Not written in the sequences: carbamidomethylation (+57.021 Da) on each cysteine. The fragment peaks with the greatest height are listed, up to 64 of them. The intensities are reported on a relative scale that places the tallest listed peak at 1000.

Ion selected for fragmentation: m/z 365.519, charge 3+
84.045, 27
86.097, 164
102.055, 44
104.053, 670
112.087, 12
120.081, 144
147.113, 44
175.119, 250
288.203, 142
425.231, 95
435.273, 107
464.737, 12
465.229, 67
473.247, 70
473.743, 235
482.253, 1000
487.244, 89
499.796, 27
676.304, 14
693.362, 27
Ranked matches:
- MNREEFLR: 99%
Modifications: none | Monoisotopic mass: 1093.5339 Da | Intensity explained: 92% | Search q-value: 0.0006 | Protein match: Anthranilate synthase component 1 (trpE, P20579) | Organism: Pseudomonas putida | Measured neutral mass: 1093.535 Da
Ions assigned:
84.045 → imm E-18
86.097 → imm L/I
102.055 → imm E
104.053 → imm M
112.087 → imm R-17
120.081 → imm F
175.119 → y1
288.203 → y2
425.231 → y6(2+)
435.273 → y3
473.247 → y7-18(2+)
473.743 → y7-17(2+)
482.253 → y7(2+)
693.362 → y5

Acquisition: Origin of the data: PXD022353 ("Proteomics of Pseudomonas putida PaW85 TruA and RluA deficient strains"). Organism of origin: Pseudomonas putida KT2440. Experimental condition: strain: PaW85 (KT2440 isogenic); material: whole cells; genotype: truA deletion; medium: M9 glucose + casamino acids; time: mid-log phase. Digestion was done with trypsin. The data come from LTQ Orbitrap XL.